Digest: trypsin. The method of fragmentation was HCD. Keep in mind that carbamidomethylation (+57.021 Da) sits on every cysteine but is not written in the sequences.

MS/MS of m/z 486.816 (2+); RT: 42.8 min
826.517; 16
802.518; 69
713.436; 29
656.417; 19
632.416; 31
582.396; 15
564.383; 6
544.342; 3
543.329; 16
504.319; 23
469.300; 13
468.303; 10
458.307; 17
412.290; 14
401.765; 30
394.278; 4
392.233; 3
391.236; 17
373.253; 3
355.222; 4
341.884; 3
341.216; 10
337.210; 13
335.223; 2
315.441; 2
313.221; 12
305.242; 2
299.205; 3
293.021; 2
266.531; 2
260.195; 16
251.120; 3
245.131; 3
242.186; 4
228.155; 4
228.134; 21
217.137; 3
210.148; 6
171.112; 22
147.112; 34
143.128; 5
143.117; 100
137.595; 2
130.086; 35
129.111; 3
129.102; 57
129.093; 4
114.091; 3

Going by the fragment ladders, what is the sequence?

Converting the precursor at m/z 486.816 (2+) to neutral mass gives 971.617 Da.

y series, read from the C-terminus, beginning at water plus a proton (19.018):
y1 147.112: +128.094 = K
y2 260.195: +113.083 = L/I
y3 391.236: +131.041 = M
y4 504.319: +113.083 = L/I
y5 632.416: +128.097 = K
y7 802.518: +170.102 = a gap that fits A + V, or G + L/I (order open)
From: last y ion; to: whole peptide (MH+); difference: 170.11 = a gap that fits A + V, or G + L/I (order open)

b fragments, read from the N-terminus, starting with one proton (1.007):
b2 171.112: +170.105 = a gap that fits A + V, or G + L/I (order open)
b3 228.134: +57.022 = G
b4 341.216: +113.082 = L/I
b6 582.396: +241.180 = a gap that fits K + L/I (order open)
b7 713.436: +131.040 = M
b8 826.517: +113.081 = L/I
Subtracting water and the last b ion from MH+: 128.10 = K

What the steps support is [170.105 Da]GLKLMLK; they leave the rest open. Read L as L or I.

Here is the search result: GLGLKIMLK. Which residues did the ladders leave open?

Gap 170.105 -> GL (170.106)
Peptide mass: 971.620 Da (calculated).

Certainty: 0.99
Annotation: y1 at 147.112, y2 at 260.195, y3 at 391.236, y4 at 504.319, y5 at 632.416, y6^2+ at 373.253, y7 at 802.518, y7^2+ at 401.765, y8^2+ at 458.307, b2 at 171.112, b3 at 228.134, b4 at 341.216, b6 at 582.396, b7 at 713.436, b8 at 826.517, y1-H2O at 129.102, y1-NH3 at 130.086, y2-H2O at 242.186, b6-H2O at 564.383, a2 at 143.117, a4 at 313.221, internal-IM-CO at 217.137, internal-IM at 245.131, internal-GLK at 299.205, internal-LGLK at 412.290